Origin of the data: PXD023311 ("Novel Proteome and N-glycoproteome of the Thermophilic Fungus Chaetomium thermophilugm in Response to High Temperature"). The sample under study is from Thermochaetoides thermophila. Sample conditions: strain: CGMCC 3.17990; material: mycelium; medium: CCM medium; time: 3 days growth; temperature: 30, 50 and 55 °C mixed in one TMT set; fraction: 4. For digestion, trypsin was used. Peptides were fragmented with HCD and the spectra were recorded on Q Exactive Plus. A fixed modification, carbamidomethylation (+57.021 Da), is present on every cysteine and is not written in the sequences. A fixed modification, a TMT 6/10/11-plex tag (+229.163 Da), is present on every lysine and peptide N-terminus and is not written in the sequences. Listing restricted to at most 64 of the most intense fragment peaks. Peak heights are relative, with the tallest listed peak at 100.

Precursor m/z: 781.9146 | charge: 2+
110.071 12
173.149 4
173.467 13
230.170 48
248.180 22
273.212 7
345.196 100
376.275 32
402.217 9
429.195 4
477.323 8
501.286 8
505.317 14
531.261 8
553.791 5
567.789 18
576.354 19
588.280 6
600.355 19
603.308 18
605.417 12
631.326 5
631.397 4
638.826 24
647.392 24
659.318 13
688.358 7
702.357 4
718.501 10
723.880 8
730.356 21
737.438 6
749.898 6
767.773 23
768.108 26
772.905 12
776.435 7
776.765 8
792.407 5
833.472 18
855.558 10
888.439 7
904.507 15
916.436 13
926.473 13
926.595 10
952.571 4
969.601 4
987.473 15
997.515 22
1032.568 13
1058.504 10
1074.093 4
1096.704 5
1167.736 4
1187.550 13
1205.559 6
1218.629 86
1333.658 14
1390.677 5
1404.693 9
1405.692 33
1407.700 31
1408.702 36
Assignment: N[Deamidated]GEGAAWAAEK (prob. 0.99)
Elemental formula: C63[13C]8H109N15[15N]2O22
Calculated mass: 1561.8142 Da
Error: +0.3 ppm
From protein: Putative phosphatidylinositol transporter protein (CTHT_0017550, G0S2K5)
Protein positions: 178-188
Order not shown by the fragments: none
Fragment matches: intact tag (230.170); b1 (345.196); y1 (376.275); b2 (402.217); y2 (505.317); b3 (531.261); y3 (576.354); b4 (588.280); a5 (631.326); y4 (647.392); b5 (659.318); a6 (702.357); b6 (730.356); precursor-H2O^2 (772.905); y5 (833.472); a7 (888.439); y6 (904.507); b7 (916.436); b8 (987.473); y8 (1032.568); b9 (1058.504); b10 (1187.550); y10 (1218.629)